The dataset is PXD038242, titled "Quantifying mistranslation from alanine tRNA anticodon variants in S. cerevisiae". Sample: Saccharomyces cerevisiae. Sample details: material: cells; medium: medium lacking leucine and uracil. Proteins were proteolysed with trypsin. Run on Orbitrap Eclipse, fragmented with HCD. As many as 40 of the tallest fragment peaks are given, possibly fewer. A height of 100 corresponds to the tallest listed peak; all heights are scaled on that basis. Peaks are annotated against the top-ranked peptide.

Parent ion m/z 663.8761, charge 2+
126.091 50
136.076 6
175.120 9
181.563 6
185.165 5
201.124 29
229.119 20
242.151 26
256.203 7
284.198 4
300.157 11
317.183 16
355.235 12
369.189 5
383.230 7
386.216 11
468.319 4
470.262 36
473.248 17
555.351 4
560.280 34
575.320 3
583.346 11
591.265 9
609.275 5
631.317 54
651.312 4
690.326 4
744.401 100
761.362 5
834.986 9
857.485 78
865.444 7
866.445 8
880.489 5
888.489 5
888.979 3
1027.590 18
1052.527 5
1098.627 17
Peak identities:
175.120  y1
386.216  y3
473.248  y4
560.280  y5
631.317  y6
744.401  y7
857.485  y8
1027.590  y9
1098.627  y10
229.119  b2
300.157  b3
470.262  b4
583.346  b5
369.189  y3-NH3
201.124  a2
555.351  a5
242.151  internal-AK(+42.01)
256.203  internal-K(+42.01)I-CO
284.198  internal-K(+42.01)I
355.235  internal-IAK(+42.01)
468.319  internal-IAK(+42.01)I
126.091  K(ac)-NH3 immonium
Plausible peptides:
* DIAK(+42.01)ILASSPNR | 99%
Elemental formula: C57H99N17O19
Monoisotopic mass: 1325.7303 Da
Precursor error: +5.5 ppm
Backbone bonds with an ion: 9 of 11
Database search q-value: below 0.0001
Protein: Prohibitin-2 (PHB2, P50085)
Protein positions: 276-287
Taxon: Saccharomyces cerevisiae
Residues whose order the peaks leave open: D1-I2, P10-N11